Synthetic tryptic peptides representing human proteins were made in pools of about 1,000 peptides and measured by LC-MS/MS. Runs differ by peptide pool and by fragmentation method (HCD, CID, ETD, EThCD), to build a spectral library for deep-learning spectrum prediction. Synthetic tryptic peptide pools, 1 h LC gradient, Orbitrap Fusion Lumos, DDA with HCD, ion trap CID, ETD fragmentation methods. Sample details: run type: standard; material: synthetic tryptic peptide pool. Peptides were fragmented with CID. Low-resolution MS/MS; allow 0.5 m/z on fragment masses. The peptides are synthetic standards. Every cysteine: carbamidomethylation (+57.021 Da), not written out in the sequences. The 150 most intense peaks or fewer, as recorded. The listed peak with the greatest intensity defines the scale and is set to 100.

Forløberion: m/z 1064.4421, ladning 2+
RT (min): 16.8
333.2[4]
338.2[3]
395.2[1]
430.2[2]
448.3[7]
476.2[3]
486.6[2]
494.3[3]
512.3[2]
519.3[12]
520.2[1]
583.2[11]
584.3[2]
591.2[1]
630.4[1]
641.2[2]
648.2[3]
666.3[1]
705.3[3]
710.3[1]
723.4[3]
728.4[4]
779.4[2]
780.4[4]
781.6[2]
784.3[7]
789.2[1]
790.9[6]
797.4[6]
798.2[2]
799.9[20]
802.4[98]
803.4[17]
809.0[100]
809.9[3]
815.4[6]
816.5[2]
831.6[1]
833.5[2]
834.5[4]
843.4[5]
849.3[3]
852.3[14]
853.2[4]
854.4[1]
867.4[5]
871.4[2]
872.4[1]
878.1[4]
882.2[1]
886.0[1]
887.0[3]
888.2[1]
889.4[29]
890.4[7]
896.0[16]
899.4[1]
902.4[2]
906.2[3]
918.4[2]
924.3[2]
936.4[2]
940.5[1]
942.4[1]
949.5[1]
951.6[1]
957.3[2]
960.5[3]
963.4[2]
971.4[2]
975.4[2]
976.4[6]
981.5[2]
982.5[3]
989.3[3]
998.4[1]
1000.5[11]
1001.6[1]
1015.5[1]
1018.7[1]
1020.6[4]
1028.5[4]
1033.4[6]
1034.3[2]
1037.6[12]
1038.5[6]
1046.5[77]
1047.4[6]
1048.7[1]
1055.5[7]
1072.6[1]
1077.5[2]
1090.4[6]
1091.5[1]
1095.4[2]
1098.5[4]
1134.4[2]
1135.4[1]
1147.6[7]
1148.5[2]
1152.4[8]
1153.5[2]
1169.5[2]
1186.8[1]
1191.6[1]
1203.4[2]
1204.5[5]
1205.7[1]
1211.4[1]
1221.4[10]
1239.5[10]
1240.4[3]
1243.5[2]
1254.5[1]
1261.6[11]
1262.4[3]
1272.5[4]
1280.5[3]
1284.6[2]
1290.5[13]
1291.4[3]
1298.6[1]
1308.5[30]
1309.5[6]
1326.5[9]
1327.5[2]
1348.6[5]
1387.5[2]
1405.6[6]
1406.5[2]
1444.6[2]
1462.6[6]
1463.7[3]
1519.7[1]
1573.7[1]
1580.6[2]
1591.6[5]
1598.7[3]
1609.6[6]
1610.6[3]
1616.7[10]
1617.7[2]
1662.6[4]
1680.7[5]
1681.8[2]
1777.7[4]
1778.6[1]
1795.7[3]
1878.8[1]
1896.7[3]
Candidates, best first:
1. [-17.0265]-QPESSPGGGSGGGGGSSPGEADTGR [99%]
Precursor mass error: -1.9 ppm; Backbone bonds with an ion: 17 of 24; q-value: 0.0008
Annotation:
- 333.2: y3
- 338.2: b3
- 448.3: y4
- 494.3: b5-H2O
- 512.3: b5
- 519.3: y5
- 520.2: y5 M+1
- 780.4: b9
- 781.6: b9 M+1
- 784.3: y8-H2O
- 799.9: y20-H2O++
- 802.4: y8
- 803.4: y8 M+1
- 809.0: y20++
- 849.3: b10-H2O
- 852.3: y21++
- 867.4: b10
- 871.4: y9-H2O
- 889.4: y9
- 890.4: y9 M+1
- 896.0: y22++
- 960.5: y23++
- 963.4: b12-H2O
- 976.4: y10
- 1033.4: y11
- 1034.3: y11 M+1
- 1055.5: precursor-H2O++
- 1077.5: b14-H2O
- 1090.4: y12
- 1091.5: y12 M+1
- 1095.4: b14
- 1147.6: y13
- 1148.5: y13 M+1
- 1152.4: b15
- 1153.5: b15 M+1
- 1204.5: y14
- 1205.7: y14 M+1
- 1221.4: b16-H2O
- 1239.5: b16
- 1240.4: b16 M+1
- 1243.5: y15-H2O
- 1261.6: y15
- 1262.4: y15 M+1
- 1308.5: b17-H2O
- 1326.5: b17
- 1327.5: b17 M+1
- 1348.6: y16
- 1387.5: y17-H2O
- 1591.6: b20-H2O
- 1598.7: y20-H2O
- 1609.6: b20
- 1610.6: b20 M+1
- 1616.7: y20
- 1617.7: y20 M+1
- 1662.6: b21-H2O
- 1680.7: b21
- 1681.8: b21 M+1
- 1777.7: b22-H2O
- 1795.7: b22
- 1896.7: b23